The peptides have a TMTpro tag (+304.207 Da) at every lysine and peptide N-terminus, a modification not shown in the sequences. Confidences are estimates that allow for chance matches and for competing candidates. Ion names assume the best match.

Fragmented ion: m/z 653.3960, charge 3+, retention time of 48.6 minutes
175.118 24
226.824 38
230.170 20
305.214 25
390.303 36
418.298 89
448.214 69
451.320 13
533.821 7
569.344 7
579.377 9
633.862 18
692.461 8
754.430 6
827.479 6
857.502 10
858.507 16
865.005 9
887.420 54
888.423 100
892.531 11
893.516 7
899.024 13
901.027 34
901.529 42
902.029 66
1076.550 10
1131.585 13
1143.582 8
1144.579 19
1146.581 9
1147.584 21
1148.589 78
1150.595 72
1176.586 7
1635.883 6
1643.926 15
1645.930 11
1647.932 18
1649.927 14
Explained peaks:
451.320,y1 +K
579.377,y2 +Q
692.461,y3 +L
892.531,y5 +AE
533.821,b4²⁺
569.344,b5²⁺ +A
633.862,b6²⁺ +E
754.430,b8²⁺ +LQ
305.214,whole tag
Best candidate: EKAEAELQK
Probability correct: 90%
Modified residues: only the fixed ones | Theoretical neutral mass: 1957.1666 Da | Intensity explained: 10% | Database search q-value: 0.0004 | Stretches of unproven order: E1-E4

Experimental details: The proteins underwent trypsin digestion. The mass spectrometer used for acquisition was Orbitrap Fusion Lumos.